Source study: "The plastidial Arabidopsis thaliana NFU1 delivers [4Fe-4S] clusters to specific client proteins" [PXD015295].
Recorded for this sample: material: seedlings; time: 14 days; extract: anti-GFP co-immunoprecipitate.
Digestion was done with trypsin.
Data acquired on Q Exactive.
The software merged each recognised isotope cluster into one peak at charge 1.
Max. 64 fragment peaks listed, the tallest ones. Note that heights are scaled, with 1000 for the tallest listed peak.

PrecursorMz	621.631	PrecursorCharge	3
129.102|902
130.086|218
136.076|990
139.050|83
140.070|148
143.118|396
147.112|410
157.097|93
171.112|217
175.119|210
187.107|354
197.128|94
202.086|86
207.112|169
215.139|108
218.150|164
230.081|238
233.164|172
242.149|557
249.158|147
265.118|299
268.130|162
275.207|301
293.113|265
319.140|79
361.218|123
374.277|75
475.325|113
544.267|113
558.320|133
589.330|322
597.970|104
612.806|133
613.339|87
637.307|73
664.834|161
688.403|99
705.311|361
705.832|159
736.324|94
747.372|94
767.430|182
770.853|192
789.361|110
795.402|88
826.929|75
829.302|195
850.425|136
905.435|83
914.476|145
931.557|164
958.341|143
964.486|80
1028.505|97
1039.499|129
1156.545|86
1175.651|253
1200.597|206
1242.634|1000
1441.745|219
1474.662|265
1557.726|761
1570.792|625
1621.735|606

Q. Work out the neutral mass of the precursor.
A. Multiplying (m/z − 1.00728) by 3 gives a neutral mass of 1861.871 Da.

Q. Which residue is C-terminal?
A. Lysine (K).

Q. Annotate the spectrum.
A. 147.112 is y1; 275.207 is y2; 374.277 is y3; 475.325 is y4; 767.430 is y6; 914.476 is y7; 1028.505 is y8; 1474.662 is y12; 1621.735 is y13; 242.149 is b3; 129.102 is y1-18; 130.086 is y1-17; 1557.726 is y13-64; 319.140 is int FGN; 136.076 is Y immonium

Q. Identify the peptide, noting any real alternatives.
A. AGIFGNM(+15.99)QNM(+15.99)YETVKK
Est. probability: 0.99

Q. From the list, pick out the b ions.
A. b3.